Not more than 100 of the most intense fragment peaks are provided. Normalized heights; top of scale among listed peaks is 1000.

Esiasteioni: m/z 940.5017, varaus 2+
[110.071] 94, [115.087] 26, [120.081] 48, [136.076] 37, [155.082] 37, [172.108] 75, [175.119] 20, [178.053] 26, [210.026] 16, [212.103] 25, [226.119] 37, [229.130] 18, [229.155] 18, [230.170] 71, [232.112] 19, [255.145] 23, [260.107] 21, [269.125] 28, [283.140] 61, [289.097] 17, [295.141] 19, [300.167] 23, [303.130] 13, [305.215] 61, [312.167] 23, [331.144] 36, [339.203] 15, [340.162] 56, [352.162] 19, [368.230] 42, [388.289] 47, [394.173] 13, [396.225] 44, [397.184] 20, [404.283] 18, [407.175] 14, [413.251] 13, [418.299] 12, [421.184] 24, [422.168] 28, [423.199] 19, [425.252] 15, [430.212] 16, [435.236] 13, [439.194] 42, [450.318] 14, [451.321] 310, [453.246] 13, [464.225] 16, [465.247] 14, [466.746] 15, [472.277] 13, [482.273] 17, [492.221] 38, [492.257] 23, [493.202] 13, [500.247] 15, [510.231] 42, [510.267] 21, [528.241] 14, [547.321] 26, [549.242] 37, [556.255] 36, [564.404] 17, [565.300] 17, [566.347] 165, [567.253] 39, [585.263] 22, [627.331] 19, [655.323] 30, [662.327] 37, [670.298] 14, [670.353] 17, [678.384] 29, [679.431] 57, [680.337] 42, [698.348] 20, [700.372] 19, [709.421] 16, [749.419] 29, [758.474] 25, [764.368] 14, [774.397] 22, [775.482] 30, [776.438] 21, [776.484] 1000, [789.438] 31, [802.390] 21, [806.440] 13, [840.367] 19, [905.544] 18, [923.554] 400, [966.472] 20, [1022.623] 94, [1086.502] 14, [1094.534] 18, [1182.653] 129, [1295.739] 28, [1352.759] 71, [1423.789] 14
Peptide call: STGGPGAGLC(cam)VFPLDK(tmtpro)
Match confidence: 99%
Not ruled out: none close
Modifications: carbamidomethylation on C10 and a TMTpro tag on K16 | Formula: C77[13C]7H135N19[15N]2O25S | Monoisotopic mass: 1878.9834 Da | Error: +2.9 ppm | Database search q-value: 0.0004 | From protein: Plexin-B2 (Plxnb2, B2RXS4) | Position in protein: 304-319 | Organism: Mus musculus | Observed mass: 1878.989 Da | Order taken from the database: S1-G4, P5-G6
Fragment matches:
451.321: y1
566.347: y2
679.431: y3
776.484: y4
923.554: y5
1022.623: y6
1182.653: y7
1295.739: y8
1352.759: y9
1423.789: y10
789.438: y12++
303.130: b4
528.241: b7
585.263: b8
698.348: b9
758.474: y4-H2O
905.544: y5-H2O
439.194: b6-H2O
510.231: b7-H2O
567.253: b8-H2O
680.337: b9-H2O
840.367: b10-H2O
1086.502: b12-H2O
500.247: a7
670.353: a9
155.082: int GP
212.103: int GGP
226.119: int PGA
232.112: int C(cam)V-CO
260.107: int C(cam)V
269.125: int GGPG
283.140: int GPGA
331.144: int GLC(cam)
396.225: int PGAGL
407.175: int C(cam)VF
430.212: int GLC(cam)V
556.255: int PGAGLC(cam)
120.081: imm(F)
305.215: whole tag

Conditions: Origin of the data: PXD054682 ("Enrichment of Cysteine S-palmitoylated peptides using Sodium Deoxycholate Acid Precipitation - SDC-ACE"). The study covers Acyrthosiphon pisum and Mus musculus. The sample: material: tissue membrane protein fraction (pooled TMT mix of six tissues); tmt channels: kidney, heart, brain, liver, brown adipose tissue, white adipose tissue (2 replicates each), tissue mixture; extract: SDC-ACE enriched de-palmitoylated peptides; method: TMTpro labelling, high pH RP fractionation, Orbitrap Exploris 480, HCD; fraction: high pH fraction 05. Protease used: trypsin. Dissociation method: HCD.